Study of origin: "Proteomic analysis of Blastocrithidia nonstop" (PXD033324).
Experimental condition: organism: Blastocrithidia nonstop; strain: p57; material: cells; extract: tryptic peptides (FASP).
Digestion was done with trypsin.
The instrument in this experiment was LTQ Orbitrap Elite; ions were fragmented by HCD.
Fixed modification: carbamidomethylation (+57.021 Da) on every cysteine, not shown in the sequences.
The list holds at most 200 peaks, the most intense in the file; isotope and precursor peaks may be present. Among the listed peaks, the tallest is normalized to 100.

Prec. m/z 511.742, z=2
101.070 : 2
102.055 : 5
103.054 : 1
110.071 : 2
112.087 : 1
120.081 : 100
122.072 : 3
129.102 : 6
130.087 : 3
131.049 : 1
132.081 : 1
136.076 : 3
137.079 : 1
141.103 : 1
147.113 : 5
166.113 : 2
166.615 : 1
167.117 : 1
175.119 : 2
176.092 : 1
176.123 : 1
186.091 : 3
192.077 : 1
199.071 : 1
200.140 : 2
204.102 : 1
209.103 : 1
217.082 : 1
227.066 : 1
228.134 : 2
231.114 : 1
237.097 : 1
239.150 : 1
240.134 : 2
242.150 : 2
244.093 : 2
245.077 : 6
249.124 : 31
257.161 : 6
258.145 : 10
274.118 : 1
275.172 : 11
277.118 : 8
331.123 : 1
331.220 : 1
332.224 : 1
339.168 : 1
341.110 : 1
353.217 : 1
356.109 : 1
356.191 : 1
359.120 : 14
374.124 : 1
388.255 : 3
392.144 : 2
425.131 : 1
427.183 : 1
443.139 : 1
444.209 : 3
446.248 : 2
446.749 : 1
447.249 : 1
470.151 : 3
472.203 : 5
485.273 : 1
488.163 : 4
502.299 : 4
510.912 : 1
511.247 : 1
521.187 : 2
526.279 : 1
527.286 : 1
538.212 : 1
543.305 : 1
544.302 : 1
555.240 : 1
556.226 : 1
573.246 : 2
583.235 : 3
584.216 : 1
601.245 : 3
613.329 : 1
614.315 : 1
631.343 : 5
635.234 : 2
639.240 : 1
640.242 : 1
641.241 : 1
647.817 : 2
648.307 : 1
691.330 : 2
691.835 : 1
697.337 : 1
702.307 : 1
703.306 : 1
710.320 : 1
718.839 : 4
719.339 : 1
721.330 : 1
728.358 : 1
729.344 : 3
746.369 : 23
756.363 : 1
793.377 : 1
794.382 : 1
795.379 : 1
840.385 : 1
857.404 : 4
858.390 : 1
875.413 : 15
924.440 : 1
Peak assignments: 147.113 -> y1 +K | 275.172 -> y2 +Q | 388.255 -> y3 +I | 502.299 -> y4 +N | 631.343 -> y5 +E | 746.369 -> y6 +D | 875.413 -> y7 +E | 277.118 -> b2 +FE | 392.144 -> b3 +D | 521.187 -> b4 +E | 635.234 -> b5 +N | 129.102 -> y1-H2O | 130.087 -> y1-NH3 | 257.161 -> y2-H2O | 258.145 -> y2-NH3 | 485.273 -> y4-NH3 | 613.329 -> y5-H2O | 614.315 -> y5-NH3 | 728.358 -> y6-H2O | 729.344 -> y6-NH3 | 857.404 -> y7-H2O | 858.390 -> y7-NH3 | 249.124 -> a2 | 200.140 -> internal-NI-CO | 217.082 -> internal-ED-CO | 227.066 -> internal-ED-H2O | 228.134 -> internal-NI | 242.150 -> internal-IQ | 244.093 -> internal-EN | 245.077 -> internal-ED | 341.110 -> internal-DEN-H2O | 356.191 -> internal-NIQ | 359.120 -> internal-DEN | 472.203 -> internal-DENI | 488.163 -> internal-EDEN | 101.070 -> Imm-Q | 102.055 -> Imm-E | 120.081 -> Imm-F
Likeliest peptide: FEDENIQK (confident, 99%)
Mods: none
Formula: C44H67N11O17
Share of listed intensity explained: 76%
Bonds covered: 7 of 7
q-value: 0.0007
Precursor neutral mass: 1021.469 Da
Order taken from the database: none